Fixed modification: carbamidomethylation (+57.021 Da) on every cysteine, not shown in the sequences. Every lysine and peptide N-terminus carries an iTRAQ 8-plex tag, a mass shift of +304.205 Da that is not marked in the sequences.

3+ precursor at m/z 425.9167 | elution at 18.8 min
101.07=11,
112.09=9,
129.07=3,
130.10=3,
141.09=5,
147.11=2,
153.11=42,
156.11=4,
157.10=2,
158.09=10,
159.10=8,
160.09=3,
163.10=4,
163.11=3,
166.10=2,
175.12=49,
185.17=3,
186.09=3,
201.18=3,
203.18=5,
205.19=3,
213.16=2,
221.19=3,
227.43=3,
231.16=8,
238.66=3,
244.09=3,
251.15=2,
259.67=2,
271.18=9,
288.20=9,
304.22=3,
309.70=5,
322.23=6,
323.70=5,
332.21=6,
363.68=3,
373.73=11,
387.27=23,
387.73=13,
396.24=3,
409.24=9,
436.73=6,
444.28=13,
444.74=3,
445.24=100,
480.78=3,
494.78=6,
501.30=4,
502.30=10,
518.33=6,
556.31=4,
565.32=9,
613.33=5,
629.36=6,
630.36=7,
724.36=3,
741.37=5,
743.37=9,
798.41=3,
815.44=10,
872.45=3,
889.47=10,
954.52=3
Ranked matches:
- RGQQDVLR (99%)
Theoretical neutral mass: 1274.7362 Da; Error: -6.2 ppm; Explained intensity: 63%; Cleavages seen: 7 of 7; Measured neutral mass: 1274.728 Da
Matched peaks:
175.12	y1
288.20	y2
387.27	y3
502.30	y4
630.36	y5
815.44	y7
231.16	b1^2+
518.33	b2
259.67	b2^2+
323.70	b3^2+
387.73	b4^2+
889.47	b5
445.24	b5^2+
494.78	b6^2+
158.09	y1-NH3
271.18	y2-NH3
613.33	y5-NH3
798.41	y7-NH3
501.30	b2-NH3
251.15	b2-NH3^2+
629.36	b3-NH3
872.45	b5-NH3
436.73	b5-NH3^2+
185.17	int. VL-CO
186.09	int. GQ
213.16	int. VL
244.09	int. QD
101.07	Imm-Q
112.09	Imm-R-NH3

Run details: Material from Capra hircus was analysed. Recorded for this sample: strain: Anhui white goat; material: ovary; itraq mix: prepubertal and pubertal ovaries. Peptides were produced with trypsin as the protease. Acquisition was done on Q Exactive HF.